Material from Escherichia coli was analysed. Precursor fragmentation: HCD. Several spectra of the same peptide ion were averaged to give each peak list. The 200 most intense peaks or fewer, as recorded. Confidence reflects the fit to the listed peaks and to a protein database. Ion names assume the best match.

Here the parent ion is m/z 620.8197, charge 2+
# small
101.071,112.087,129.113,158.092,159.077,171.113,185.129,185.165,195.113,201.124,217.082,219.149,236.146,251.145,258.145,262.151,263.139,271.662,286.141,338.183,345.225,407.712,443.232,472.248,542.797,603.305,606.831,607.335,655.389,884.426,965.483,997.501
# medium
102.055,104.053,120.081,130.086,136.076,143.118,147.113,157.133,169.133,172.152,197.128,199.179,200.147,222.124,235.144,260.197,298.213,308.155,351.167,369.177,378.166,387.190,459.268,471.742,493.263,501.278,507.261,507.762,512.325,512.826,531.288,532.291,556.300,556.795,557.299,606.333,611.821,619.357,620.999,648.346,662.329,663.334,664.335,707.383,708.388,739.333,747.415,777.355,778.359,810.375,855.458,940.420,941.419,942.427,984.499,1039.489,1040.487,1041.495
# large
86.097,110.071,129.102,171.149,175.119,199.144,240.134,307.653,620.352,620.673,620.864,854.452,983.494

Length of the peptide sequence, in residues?
A total of 10 residues.

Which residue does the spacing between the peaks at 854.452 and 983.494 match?
Gap of 129.042 observed, consistent with residue mass 129.043 for glutamate (E).

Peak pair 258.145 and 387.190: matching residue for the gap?
gap=129.045; residue=glutamate (E); residue mass=129.043

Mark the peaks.
86.097 immonium L/I; 102.055 a1; 112.087 immonium R-NH3; 120.081 immonium F; 129.113 immonium R; 158.092 y1-NH3; 175.119 y1; 240.134 b2-H2O; 258.145 b2; 345.225 y3; 369.177 b3-H2O; 378.166 int. EFT; 387.190 b3; 459.268 y4; 556.300 y9^2+; 606.333 y5; 607.335 y5 M+1; 707.383 y6; 708.388 y6 M+1; 854.452 y7; 855.458 y7 M+1; 965.483 y8-H2O; 983.494 y8; 984.499 y8 M+1

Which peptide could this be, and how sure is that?
EKEFTFNGIR - 99%